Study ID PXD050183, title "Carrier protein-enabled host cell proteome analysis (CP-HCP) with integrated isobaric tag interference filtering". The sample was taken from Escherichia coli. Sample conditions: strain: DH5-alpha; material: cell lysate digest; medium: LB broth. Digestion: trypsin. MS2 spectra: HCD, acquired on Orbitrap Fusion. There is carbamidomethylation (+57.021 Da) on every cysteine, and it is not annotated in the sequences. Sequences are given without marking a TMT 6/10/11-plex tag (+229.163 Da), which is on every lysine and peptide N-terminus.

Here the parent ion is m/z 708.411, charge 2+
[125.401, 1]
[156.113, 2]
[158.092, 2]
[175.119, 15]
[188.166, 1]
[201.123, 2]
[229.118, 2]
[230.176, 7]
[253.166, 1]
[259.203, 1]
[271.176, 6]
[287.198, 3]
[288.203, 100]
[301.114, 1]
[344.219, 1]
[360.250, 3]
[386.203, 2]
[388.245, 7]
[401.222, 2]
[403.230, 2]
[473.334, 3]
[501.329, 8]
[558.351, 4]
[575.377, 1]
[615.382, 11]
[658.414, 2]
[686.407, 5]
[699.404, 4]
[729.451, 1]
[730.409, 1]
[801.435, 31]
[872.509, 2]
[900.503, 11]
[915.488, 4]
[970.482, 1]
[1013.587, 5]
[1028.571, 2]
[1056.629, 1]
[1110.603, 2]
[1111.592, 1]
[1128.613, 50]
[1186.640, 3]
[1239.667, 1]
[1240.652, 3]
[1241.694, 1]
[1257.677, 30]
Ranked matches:
  GTLGQDVIDIR: secure, 99%
Organism: Escherichia coli | Precursor neutral mass: 1414.807 Da | Residues whose order the peaks leave open: G1-T2
Labelled peaks: 158.092 = y1-NH3+, 175.119 = y1+, 201.123 = int ID-CO, 229.118 = int ID, 271.176 = y2-NH3+, 288.203 = y2+, 301.114 = int GQD, 360.250 = a2+, 386.203 = y3-NH3+, 388.245 = b2+, 403.230 = y3+, 473.334 = a3+, 501.329 = b3+, 558.351 = b4+, 615.382 = y5+, 658.414 = a5+, 686.407 = b5+, 699.404 = precursor-H2O++, 730.409 = y6+, 801.435 = b6+, 872.509 = a7+, 900.503 = b7+, 915.488 = y8+, 1013.587 = b8+, 1028.571 = y9+, 1110.603 = b9-H2O+, 1111.592 = b9-NH3+, 1128.613 = b9+, 1241.694 = b10+